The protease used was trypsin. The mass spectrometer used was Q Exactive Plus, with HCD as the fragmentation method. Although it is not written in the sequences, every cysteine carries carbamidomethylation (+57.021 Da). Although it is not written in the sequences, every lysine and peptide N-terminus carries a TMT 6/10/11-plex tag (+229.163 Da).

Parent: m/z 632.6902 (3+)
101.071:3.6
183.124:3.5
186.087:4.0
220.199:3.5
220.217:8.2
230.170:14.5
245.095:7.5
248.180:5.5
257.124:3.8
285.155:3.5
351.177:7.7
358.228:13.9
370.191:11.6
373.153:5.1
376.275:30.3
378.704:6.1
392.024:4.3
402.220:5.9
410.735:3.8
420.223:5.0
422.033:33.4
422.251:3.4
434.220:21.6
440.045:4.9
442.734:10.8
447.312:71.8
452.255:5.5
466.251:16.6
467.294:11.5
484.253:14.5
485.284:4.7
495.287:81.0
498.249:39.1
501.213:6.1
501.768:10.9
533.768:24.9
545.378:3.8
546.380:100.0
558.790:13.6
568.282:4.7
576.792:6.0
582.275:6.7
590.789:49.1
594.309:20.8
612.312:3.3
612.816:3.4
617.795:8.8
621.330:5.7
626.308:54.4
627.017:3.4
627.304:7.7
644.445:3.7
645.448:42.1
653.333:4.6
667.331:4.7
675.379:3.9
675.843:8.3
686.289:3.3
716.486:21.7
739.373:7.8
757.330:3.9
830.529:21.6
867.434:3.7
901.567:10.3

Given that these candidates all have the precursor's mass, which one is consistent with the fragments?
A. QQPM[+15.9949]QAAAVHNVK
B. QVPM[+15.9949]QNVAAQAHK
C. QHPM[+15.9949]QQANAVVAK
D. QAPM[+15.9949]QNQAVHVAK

Answer: C

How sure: 0.99
Fragment ions:
101.071  imm(Q)
186.087  internal AN
230.170  cleaved tag
245.095  internal PM[+15.9949]
257.124  internal QQ
285.155  internal NAV
358.228  b1
370.191  b4 2+
373.153  internal PM[+15.9949]Q
376.275  y1
434.220  b5 2+
447.312  y2
467.294  a2
495.287  b2
498.249  b6 2+
501.213  internal PM[+15.9949]QQ
533.768  b7 2+
546.380  y3
582.275  b8-NH3 2+
590.789  b8 2+
617.795  b9-NH3 2+
626.308  b9 2+
627.017  precursor-NH3 3+
645.448  y4
667.331  b10-NH3 2+
675.379  b4-CH4SO
675.843  b10 2+
686.289  internal PM[+15.9949]QQAN
716.486  y5
739.373  b4
830.529  y6
867.434  b5
901.567  y7